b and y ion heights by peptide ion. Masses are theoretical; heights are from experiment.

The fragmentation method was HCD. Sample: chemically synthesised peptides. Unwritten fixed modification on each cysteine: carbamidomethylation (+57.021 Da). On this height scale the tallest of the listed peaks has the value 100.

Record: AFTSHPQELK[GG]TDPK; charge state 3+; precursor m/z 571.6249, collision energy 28
147.113 5 y1+
219.113 15 b2+
244.166 100 y2+
320.160 2 b3+
460.240 3 y4+
544.251 3 b5+
585.312 9 y9++
627.317 4 b10++
653.841 7 y10++
677.841 1 b11++
697.357 8 y11++
702.378 4 y5+
735.355 13 b12++
747.881 75 y12++
769.363 2 b7+
815.462 2 y6+
821.415 15 y13++
898.405 4 b8+
944.505 3 y7+
1011.489 8 b9+
1169.616 13 y9+
1253.627 3 b10+

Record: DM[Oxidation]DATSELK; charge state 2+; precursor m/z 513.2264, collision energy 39
147.113 86 y1+
260.197 100 y2+
263.070 43 b2+
378.097 33 b3+
389.239 13 y3+
476.271 43 y4+
577.319 51 y5+
648.356 53 y6+
763.383 65 y7+

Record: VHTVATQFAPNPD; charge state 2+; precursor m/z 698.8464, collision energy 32
134.045 3 y1+
231.098 100 y2+
237.135 10 b2+
338.182 6 b3+
345.140 4 y3+
442.193 16 y4+
508.288 5 b5+
513.230 5 y5+
737.394 15 b7+
884.462 14 b8+
955.500 26 b9+
1166.595 7 b11+

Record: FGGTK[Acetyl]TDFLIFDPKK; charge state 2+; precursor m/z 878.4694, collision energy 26
147.113 8 y1+
205.097 2 b2+
262.119 6 b3+
275.208 2 y2+
363.166 5 b4+
372.261 100 y3+
487.287 23 y4+
533.272 13 b5+
634.356 37 y5+
697.390 15 y11++
747.440 26 y6+
747.914 17 y12++
749.346 13 b7+
776.424 29 y13++
804.935 31 y14++
805.417 12 b14++
896.415 7 b8+
1007.592 24 y8+
1009.499 14 b9+
1122.619 42 y9+
1223.667 66 y10+
1269.651 7 b11+
1384.678 21 b12+
1393.773 17 y11+